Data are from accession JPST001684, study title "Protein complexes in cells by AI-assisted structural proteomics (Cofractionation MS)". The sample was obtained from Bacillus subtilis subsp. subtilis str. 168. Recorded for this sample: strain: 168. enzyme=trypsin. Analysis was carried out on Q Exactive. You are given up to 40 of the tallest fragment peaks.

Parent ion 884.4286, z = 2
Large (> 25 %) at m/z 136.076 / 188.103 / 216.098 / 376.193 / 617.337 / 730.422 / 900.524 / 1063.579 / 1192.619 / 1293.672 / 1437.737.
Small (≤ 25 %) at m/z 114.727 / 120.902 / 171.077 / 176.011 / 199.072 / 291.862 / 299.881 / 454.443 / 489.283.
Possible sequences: unidentified
Measured neutral mass: 1766.843 Da